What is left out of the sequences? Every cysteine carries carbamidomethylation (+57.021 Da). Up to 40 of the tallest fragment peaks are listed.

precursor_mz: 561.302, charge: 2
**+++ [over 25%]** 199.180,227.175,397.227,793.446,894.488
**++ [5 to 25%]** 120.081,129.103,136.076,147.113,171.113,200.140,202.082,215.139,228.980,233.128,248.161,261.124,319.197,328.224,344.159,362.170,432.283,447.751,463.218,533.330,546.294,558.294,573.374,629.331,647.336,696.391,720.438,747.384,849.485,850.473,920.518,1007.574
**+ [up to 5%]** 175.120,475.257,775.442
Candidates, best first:
1. NSAEFAITIR (90%)
Modifications: none
Formula: C49H80N14O16
Theoretical neutral mass: 1120.5877 Da
Matched intensity: 11%
Backbone bonds with an ion: 5 of 9
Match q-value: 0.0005
Neutral mass: 1120.589 Da
Residues whose order the peaks leave open: N1-S2, A6-I9
Peaks accounted for:
| m/z | ion |
|---|---|
| 175.120 | y1 |
| 573.374 | y5 |
| 720.438 | y6 |
| 849.485 | y7 |
| 920.518 | y8 |
| 202.082 | b2 |
| 120.081 | F immonium |
Looks chimeric with: IITPYTLATK (2+), giving y1 147.113, b2 227.175, y2 248.161, y3 319.197, b3 328.224, y4 432.283, y5 533.330, y6 696.391, y7 793.446, y8 894.488, y9 1007.574

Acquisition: Sample conditions: organism: Metallosphaera javensis; material: whole cells; treatment: none (host monoculture). Protein cleavage by trypsin. The instrument in this experiment was Orbitrap Exploris 480; ions were fragmented by HCD.